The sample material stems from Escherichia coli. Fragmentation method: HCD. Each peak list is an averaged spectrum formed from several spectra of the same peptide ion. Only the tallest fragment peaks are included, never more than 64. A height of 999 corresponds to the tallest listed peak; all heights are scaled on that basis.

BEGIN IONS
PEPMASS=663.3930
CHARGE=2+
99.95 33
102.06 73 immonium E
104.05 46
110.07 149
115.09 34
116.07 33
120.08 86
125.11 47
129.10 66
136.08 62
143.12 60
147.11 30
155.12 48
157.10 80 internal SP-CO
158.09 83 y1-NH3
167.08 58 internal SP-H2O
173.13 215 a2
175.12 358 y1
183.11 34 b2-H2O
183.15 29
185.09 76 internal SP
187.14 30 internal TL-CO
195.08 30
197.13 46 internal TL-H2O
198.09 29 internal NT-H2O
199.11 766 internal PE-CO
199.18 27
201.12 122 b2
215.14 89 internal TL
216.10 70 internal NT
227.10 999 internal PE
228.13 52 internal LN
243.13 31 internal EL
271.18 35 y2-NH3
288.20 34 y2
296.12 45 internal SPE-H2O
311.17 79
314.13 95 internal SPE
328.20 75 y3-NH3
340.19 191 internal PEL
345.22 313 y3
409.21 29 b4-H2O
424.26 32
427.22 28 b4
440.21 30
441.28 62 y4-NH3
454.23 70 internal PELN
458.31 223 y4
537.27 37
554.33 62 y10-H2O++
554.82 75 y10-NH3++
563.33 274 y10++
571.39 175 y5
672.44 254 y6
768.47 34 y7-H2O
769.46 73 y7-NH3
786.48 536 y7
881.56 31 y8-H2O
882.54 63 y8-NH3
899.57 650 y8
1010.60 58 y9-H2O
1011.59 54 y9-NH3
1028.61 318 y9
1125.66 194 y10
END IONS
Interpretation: LSPELNTLIGIR
How sure: very strong
Also possible: none
Modified residues: none
Monoisotopic mass: 1324.7715 Da
Intensity explained: 88%